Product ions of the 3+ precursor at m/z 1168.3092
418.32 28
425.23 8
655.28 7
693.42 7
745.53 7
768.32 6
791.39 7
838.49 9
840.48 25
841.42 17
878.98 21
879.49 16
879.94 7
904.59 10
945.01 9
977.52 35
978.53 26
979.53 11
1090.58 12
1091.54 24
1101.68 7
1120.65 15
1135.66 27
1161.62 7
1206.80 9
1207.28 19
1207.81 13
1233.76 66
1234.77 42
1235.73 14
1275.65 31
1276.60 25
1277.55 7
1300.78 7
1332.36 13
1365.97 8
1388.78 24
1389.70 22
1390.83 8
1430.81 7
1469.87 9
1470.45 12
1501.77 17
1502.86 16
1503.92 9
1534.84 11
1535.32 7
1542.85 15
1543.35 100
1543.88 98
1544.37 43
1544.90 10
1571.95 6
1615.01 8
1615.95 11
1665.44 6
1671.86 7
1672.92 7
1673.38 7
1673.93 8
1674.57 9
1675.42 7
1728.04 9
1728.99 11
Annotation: 693.42 = y5; 840.48 = y6; 977.52 = y7; 1090.58 = y8; 1161.62 = y9; 1389.70 = y11; 1502.86 = y12; 1615.95 = y13; 1728.99 = y14; 1135.66 = y19++; 1543.35 = y26++; 418.32 = b1; 791.39 = b4; 904.59 = b5; 1120.65 = b7; 1233.76 = b8; 945.01 = b14++; 1207.28 = b19++; 1332.36 = b21++; 1469.87 = b23++; 1571.95 = b25++; 878.98 = b13-H2O++; 838.49 = b12++ or y21+++; 841.42 = y6 isotope; 978.53 = y7 isotope; 1234.77 = b8 isotope; 1390.83 = y11 isotope; 1503.92 = y12 isotope
Candidates:
- (+304.21)-IPEFLSELPEDTVLLLLN(+0.98)AIHFQGFWR (confidence 0.65)

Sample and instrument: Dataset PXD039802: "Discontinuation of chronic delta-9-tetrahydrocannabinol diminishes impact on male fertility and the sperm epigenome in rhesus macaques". The sample was obtained from Macaca mulatta. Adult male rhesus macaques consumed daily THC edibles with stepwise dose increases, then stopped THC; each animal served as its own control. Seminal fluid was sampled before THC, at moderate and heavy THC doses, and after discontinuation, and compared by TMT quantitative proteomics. Recorded for this sample: run type: fraction series; material: seminal fluid; mixed conditions: pre-THC, moderate THC, heavy THC and post-discontinuation samples plus pooled reference. Proteins were cut into peptides with trypsin. Spectra from Orbitrap Fusion. Fragments were measured at unit resolution, so match them within 0.5 m/z.